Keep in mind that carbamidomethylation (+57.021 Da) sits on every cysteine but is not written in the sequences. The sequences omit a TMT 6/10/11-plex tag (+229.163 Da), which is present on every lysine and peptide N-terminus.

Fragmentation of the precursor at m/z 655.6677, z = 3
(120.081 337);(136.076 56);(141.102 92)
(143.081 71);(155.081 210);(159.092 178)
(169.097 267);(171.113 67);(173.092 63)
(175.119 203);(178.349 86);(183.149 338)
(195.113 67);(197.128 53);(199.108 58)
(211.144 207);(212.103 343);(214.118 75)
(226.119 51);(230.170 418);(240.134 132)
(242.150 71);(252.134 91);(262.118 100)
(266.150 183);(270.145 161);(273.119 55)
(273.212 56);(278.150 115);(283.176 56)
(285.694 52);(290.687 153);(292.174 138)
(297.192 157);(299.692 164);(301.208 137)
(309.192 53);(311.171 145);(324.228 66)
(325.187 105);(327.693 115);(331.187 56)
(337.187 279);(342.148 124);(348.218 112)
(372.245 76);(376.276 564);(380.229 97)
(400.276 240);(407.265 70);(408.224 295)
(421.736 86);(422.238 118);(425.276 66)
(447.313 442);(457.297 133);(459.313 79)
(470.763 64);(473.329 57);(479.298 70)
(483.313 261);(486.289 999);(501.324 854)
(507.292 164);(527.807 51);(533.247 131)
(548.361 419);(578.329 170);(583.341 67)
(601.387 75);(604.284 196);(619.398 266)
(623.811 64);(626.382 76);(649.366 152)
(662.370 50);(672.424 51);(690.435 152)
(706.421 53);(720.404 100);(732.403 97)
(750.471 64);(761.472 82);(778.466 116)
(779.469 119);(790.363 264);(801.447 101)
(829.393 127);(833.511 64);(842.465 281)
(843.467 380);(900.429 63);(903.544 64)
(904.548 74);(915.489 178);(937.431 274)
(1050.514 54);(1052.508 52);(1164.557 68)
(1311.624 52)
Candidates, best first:
1. AANPAFNLFWAGWDR, confident, 99%
Modified residues: only the fixed ones
Molecular formula: C91[13C]4H130N23[15N]O22
Calculated mass: 1963.9896 Da
Mass error: -4.2 ppm
Matched intensity: 25%
Backbone bonds with an ion: 12 of 14
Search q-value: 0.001
Organism: Achromobacter lyticus
Measured neutral mass: 1963.981 Da
Residues the ladder does not order: G12-D14
Labelled peaks: 486.289 [b3] | 230.170 [whole tag] | 120.081 [Imm-F] | 937.431 [y7] | 790.363 [y6] | 175.119 [y1] | 604.284 [y5] | 915.489 [b7] | 159.092 [Imm-W] | 301.208 [b1] | 533.247 [y4] | 801.447 [b6] | 372.245 [b2] | 1164.557 [y9] | 583.341 [b4] | 273.212 [a1] | 273.119 [y2-17] | 1050.514 [y8] | 1311.624 [y10]

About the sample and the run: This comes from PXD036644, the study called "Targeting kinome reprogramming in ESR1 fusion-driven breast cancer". Species listed for the study: Homo sapiens and Mus musculus. Experimental condition: material: patient-derived xenograft tumor; clinical group: ER-positive breast cancer; fraction: 05. Protein cleavage by trypsin. Which instrument and fragmentation? LTQ Orbitrap and HCD.